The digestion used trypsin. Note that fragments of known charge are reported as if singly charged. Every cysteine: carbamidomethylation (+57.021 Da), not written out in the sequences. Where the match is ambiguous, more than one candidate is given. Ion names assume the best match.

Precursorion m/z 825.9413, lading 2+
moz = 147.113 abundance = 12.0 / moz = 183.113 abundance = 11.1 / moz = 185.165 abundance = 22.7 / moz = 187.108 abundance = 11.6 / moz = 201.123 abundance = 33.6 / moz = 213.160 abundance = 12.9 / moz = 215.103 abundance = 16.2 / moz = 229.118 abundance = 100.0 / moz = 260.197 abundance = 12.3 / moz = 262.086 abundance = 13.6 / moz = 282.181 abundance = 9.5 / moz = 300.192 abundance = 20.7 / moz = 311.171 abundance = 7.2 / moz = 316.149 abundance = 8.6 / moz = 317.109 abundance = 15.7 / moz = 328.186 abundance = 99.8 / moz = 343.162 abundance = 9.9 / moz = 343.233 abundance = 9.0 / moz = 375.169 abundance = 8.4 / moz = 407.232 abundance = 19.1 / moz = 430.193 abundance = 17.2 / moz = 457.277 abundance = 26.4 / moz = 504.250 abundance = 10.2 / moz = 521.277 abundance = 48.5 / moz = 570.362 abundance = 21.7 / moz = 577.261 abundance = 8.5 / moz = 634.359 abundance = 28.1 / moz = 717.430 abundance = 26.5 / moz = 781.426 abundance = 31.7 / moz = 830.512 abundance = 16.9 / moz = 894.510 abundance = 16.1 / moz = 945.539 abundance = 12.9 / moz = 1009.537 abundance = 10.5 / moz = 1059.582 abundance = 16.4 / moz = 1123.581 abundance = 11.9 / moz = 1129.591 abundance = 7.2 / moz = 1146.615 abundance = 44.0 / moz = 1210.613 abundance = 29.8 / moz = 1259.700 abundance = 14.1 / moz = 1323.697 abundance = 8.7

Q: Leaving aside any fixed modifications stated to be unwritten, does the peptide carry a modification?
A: Yes - oxidation on M12.

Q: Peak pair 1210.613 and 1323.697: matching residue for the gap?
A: Peak-to-peak difference 113.084; matches leucine or isoleucine (L/I), residue mass 113.084.

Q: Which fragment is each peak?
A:
147.113 y(1)
260.197 y(2)
407.232 y(3)
521.277 y(4)
634.359 y(5)
781.426 y(6)
894.510 y(7)
1009.537 y(8)
1123.581 y(9)
1210.613 y(10)
1323.697 y(11)
229.118 b(2)
328.186 b(3)
343.233 y(3)-CH4SO
457.277 y(4)-CH4SO
504.250 y(4)-NH3
570.362 y(5)-CH4SO
717.430 y(6)-CH4SO
830.512 y(7)-CH4SO
945.539 y(8)-CH4SO
1059.582 y(9)-CH4SO
1146.615 y(10)-CH4SO
1259.700 y(11)-CH4SO
201.123 a(2)
300.192 a(3)
185.165 internal VL-CO
187.108 internal DV-CO
213.160 internal VL
215.103 internal DV
262.086 internal NM[+15.9949]
317.109 internal SND
343.162 internal NDL
375.169 internal INM[+15.9949]
430.193 internal LSND

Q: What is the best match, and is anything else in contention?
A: LDVLSNDLFINM[+15.9949]LK (99%)

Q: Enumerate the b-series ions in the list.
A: b2 and b3.

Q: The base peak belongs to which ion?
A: m/z 229.118 = b(2); the first 2 residues (LD), charge 1+.

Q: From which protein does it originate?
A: Fructose-1,6-bisphosphatase isozyme 2 (LOC118274180, A0A9R0DBS7, Spodoptera frugiperda), residues 76 to 89; the same sequence is also encoded elsewhere (other genes: 3).

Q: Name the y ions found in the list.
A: y1, y2, y3, y4, y5, y6, y7, y8, y9, y10 and y11.